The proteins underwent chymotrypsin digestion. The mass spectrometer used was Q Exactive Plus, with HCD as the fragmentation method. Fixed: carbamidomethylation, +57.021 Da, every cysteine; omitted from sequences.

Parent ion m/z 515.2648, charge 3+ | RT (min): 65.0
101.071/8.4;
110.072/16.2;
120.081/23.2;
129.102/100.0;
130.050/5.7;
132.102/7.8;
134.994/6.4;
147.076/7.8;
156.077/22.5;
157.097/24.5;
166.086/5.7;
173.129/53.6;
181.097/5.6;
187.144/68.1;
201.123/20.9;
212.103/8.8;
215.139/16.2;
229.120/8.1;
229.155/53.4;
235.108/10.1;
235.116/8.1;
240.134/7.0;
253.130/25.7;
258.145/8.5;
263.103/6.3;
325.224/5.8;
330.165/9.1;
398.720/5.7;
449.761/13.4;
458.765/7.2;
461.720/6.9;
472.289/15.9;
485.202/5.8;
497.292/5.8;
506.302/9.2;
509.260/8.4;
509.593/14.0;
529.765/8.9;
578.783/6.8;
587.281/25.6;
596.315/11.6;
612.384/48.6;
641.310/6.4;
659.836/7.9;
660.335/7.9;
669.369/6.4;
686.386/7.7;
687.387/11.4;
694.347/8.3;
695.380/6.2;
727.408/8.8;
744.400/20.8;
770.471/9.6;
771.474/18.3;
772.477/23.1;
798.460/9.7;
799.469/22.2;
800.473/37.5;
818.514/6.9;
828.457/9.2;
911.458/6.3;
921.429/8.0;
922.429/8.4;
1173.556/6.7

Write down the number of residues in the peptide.
14 amino acid residues.

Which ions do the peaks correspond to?
129.102  a2
253.130  y2
587.281  y10²⁺
157.097  b2
120.081  imm(F)
156.077  y1
110.072  imm(H)
509.593  p-NH3³⁺
596.315  y5
330.165  int(TID)
529.765  y9²⁺
258.145  b3
509.260  p-H2O³⁺
694.347  y12²⁺
240.134  b3-H2O
1173.556  y10
911.458  y8
695.380  y6
398.720  y7²⁺

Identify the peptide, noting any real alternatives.
GVTIDFDTVNKTPH
Estimated probability: 99%

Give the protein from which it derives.
Glycine--tRNA ligase (GARS1, P41250), residues 669 to 682.

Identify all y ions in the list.
y1, y2, y5, y6, y7, y8, y9, y10 and y12.